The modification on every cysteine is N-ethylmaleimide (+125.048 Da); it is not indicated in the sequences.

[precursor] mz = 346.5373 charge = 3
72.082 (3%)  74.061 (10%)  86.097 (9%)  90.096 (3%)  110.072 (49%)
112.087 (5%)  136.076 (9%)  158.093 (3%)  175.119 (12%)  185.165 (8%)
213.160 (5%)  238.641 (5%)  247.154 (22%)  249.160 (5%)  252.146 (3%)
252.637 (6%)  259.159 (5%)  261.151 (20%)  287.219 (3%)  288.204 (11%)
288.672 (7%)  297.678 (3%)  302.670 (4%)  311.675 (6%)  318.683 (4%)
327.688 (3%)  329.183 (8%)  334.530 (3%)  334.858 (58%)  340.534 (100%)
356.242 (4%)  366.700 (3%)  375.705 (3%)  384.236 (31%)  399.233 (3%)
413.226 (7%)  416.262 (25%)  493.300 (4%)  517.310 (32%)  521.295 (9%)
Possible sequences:
1) RVHQTIQR (favoured, 65%)
2) RVQHTIQR (outside chance, 10%)
The peaks leave doubt about the order of one residue pair.
Explained peaks under the best match:
72.082 (3%)(V immonium)  74.061 (10%)(T immonium)  86.097 (9%)(L/I immonium)  90.096 (3%)(?)  110.072 (49%)(H immonium)
112.087 (5%)(R-NH3 immonium)  136.076 (9%)(?)  158.093 (3%)(y1-NH3)  175.119 (12%)(y1)  185.165 (8%)(?)
213.160 (5%)(?)  238.641 (5%)(?)  247.154 (22%)(?)  249.160 (5%)(?)  252.146 (3%)(b4-H2O 2+)
252.637 (6%)(b4-NH3 2+)  259.159 (5%)(y4 2+)  261.151 (20%)(b4 2+)  287.219 (3%)(?)  288.204 (11%)(?)
288.672 (7%)(?)  297.678 (3%)(?)  302.670 (4%)(b5-H2O 2+)  311.675 (6%)(b5 2+)  318.683 (4%)(?)
327.688 (3%)(?)  329.183 (8%)(?)  334.530 (3%)(?)  334.858 (58%)(?)  340.534 (100%)(precursor-H2O 3+)
356.242 (4%)(?)  366.700 (3%)(?)  375.705 (3%)(?)  384.236 (31%)(?)  399.233 (3%)(y3-NH3)
413.226 (7%)(?)  416.262 (25%)(y3)  493.300 (4%)(a4)  517.310 (32%)(y4)  521.295 (9%)(b4)

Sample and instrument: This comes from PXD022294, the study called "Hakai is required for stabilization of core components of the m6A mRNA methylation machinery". Material from Drosophila melanogaster was analysed. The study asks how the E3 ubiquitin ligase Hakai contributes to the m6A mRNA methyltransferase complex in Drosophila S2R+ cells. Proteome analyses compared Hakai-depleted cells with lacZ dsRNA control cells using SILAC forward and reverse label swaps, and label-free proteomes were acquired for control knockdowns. Sample details: strain: S2R+; material: cells; silac mix: Hakai knockdown (heavy) vs lacZ control knockdown (light), forward. Peptides were produced with trypsin as the protease. Instrument: Q Exactive Plus, HCD.